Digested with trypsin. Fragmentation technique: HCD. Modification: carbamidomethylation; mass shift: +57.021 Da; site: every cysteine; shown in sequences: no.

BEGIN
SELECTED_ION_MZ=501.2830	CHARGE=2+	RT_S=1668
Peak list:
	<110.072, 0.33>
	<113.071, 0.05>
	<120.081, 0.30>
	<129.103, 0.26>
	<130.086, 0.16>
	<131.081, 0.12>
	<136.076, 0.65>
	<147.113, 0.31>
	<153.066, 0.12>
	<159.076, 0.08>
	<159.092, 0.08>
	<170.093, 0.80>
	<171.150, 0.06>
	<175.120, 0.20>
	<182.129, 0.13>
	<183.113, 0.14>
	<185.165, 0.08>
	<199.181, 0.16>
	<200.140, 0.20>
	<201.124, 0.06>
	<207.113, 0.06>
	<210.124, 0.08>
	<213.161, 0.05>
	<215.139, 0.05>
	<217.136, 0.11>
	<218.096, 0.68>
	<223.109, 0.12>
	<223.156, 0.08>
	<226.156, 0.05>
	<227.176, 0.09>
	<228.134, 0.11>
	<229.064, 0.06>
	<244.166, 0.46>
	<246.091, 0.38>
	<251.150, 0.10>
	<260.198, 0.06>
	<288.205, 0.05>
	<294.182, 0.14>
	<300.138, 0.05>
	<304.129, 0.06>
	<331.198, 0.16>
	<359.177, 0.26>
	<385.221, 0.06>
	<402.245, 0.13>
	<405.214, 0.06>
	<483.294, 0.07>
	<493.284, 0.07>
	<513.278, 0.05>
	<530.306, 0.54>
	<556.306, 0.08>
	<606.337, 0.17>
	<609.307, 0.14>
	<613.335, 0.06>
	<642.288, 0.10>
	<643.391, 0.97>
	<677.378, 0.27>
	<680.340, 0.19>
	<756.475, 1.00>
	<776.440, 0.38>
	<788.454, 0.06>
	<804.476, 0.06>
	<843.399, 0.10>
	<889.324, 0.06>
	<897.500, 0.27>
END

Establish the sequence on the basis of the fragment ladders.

A precursor at m/z 501.2830 with charge 2+ means a neutral mass of 1000.551 Da.

With water plus a proton (19.018) as the starting point, the y ladder from the C-terminus reads:
y1 175.120: +156.102 = R
y2 288.205: +113.085 = L/I
y3 402.245: +114.040 = N
y4 530.306: +128.061 = Q
y5 643.391: +113.085 = L/I
y6 756.475: +113.084 = L/I
From the last y ion to the intact peptide (MH+): 245.08 = maybe M + N; order not shown

b series (read from the N-terminus; start 1.007, a proton):
b2 246.091: +245.084 = maybe M + N; order not shown
b3 359.177: +113.086 = L/I

So far the sequence reads (245.084 Da)LLQNLR, with masses in place of the unread parts. Any L could be I.

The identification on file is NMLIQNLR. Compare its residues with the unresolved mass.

245.084: NM, 245.083 by calculation
Calculated mass 1000.549 Da; observed 1000.551 Da.

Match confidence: 99%
Interpreted peaks: y6 (756.475), y5 (643.391), a2 (218.096), y4 (530.306), b2 (246.091), b3 (359.177), y1 (175.120), y3 (402.245), b2-17 (229.064), y3-17 (385.221), y2 (288.205), y4-17 (513.278)